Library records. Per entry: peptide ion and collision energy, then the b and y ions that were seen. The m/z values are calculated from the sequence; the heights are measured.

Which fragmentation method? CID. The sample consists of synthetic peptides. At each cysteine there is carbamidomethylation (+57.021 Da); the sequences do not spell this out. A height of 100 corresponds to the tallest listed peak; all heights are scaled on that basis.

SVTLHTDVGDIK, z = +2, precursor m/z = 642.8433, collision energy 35
1138.574|19% <b(11)>;
1098.579|17% <y(10)>;
1025.490|100% <b(10)>;
997.531|11% <y(9)>;
910.463|4% <b(9)>;
884.447|77% <y(8)>;
853.441|12% <b(8)>;
754.373|40% <b(7)>;
747.388|53% <y(7)>;
646.341|1% <y(6)>;
599.327|6% <y(11)^2+>;
569.791|2% <b(11)^2+>;
549.793|76% <y(10)^2+>;
538.298|24% <b(5)>;
531.314|52% <y(5)>;
513.249|1% <b(10)^2+>;
499.269|12% <y(9)^2+>;
442.727|20% <y(8)^2+>;
432.245|8% <y(4)>;
427.224|1% <b(8)^2+>;
401.239|3% <b(4)>;
377.690|1% <b(7)^2+>;
375.224|3% <y(3)>;
374.198|1% <y(7)^2+>;
323.674|1% <y(6)^2+>;
320.177|1% <b(6)^2+>;
288.155|12% <b(3)>;
260.197|54% <y(2)>;
187.108|2% <b(2)>

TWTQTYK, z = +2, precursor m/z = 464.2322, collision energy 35
826.409|2% <y(6)>;
781.352|3% <b(6)>;
640.330|100% <y(5)>;
618.288|1% <b(5)>;
539.282|4% <y(4)>;
517.241|1% <b(4)>;
413.708|2% <y(6)^2+>;
411.224|2% <y(3)>;
389.182|2% <b(3)>;
320.669|1% <y(5)^2+>;
310.176|2% <y(2)>;
288.134|45% <b(2)>;
270.145|2% <y(4)^2+>;
147.113|1% <y(1)>

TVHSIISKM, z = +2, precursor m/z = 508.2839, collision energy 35
914.513|1% <y(8)>;
866.509|7% <b(8)>;
815.444|17% <y(7)>;
738.414|11% <b(7)>;
678.385|18% <y(6)>;
651.382|14% <b(6)>;
591.353|4% <y(5)>;
538.298|7% <b(5)>;
478.269|6% <y(4)>;
457.760|5% <y(8)^2+>;
433.758|19% <b(8)^2+>;
425.214|7% <b(4)>;
408.226|100% <y(7)^2+>;
369.711|1% <b(7)^2+>;
365.185|7% <y(3)>;
338.182|14% <b(3)>;
326.195|1% <b(6)^2+>;
296.180|1% <y(5)^2+>;
278.153|3% <y(2)>;
213.111|1% <b(4)^2+>;
201.123|4% <b(2)>;
150.058|2% <y(1)>

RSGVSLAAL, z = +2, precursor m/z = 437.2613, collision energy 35
742.421|49% <b(8)>;
671.383|36% <b(7)>;
630.382|1% <y(7)>;
600.346|8% <b(6)>;
573.361|1% <y(6)>;
487.262|2% <b(5)>;
474.292|2% <y(5)>;
400.230|3% <b(4)>;
387.260|2% <y(4)>;
371.714|100% <b(8)^2+>;
336.195|24% <b(7)^2+>;
300.677|1% <b(6)^2+>;
274.176|3% <y(3)>;
244.140|1% <b(2)>;
244.135|1% <b(5)^2+>;
203.139|15% <y(2)>;
132.102|7% <y(1)>